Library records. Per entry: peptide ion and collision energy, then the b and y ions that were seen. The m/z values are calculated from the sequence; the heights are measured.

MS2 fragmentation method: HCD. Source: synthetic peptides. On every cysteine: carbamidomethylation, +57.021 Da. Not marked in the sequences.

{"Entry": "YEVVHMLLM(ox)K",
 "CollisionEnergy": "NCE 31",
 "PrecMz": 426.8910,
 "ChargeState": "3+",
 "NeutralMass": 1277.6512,
 "ions": [[147.113, 30.0, "y(1)"], [293.113, 31.0, "b(2)"], [294.148, 32.0, "y(2)"], [314.658, 7.0, "b(5)^2+"], [392.182, 10.0, "b(3)"], [394.712, 100.0, "y(6)^2+"], [407.232, 19.0, "y(3)"], [444.246, 39.0, "y(7)^2+"], [493.780, 25.0, "y(8)^2+"], [520.316, 24.0, "y(4)"], [558.301, 29.0, "y(9)^2+"], [628.309, 7.0, "b(5)"], [651.357, 47.0, "y(5)"], [759.349, 2.0, "b(6)"], [788.416, 38.0, "y(6)"], [872.433, 2.0, "b(7)"], [887.484, 14.0, "y(7)"]]}

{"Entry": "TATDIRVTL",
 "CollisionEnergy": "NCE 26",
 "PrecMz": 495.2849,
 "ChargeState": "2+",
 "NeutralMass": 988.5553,
 "ions": [[132.102, 25.0, "y(1)"], [173.092, 65.0, "b(2)"], [233.150, 10.0, "y(2)"], [274.140, 7.0, "b(3)"], [379.214, 2.0, "b(7)^2+"], [389.167, 4.0, "b(4)"], [409.243, 13.0, "y(7)^2+"], [429.738, 4.0, "b(8)^2+"], [444.761, 2.0, "y(8)^2+"], [488.319, 13.0, "y(4)"], [601.403, 38.0, "y(5)"], [658.352, 3.0, "b(6)"], [716.430, 30.0, "y(6)"], [757.420, 7.0, "b(7)"], [817.478, 100.0, "y(7)"], [888.515, 7.0, "y(8)"]]}

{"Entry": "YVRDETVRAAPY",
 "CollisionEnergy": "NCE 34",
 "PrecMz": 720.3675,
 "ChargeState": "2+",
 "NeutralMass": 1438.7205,
 "ions": [[263.139, 8.7, "b(2)"], [279.134, 100.0, "y(2)"], [350.171, 4.3, "y(3)"], [419.240, 8.7, "b(3)"], [510.267, 34.8, "b(8)^2+"], [534.267, 13.0, "b(4)"], [545.786, 8.7, "b(9)^2+"], [581.304, 17.4, "b(10)^2+"], [589.302, 8.7, "y(10)^2+"], [629.831, 4.3, "b(11)^2+"], [638.836, 78.3, "y(11)^2+"], [663.310, 8.7, "b(5)"], [764.357, 8.7, "b(6)"], [777.425, 13.0, "y(7)"], [863.426, 4.3, "b(7)"], [906.468, 13.0, "y(8)"], [1021.495, 17.4, "y(9)"]]}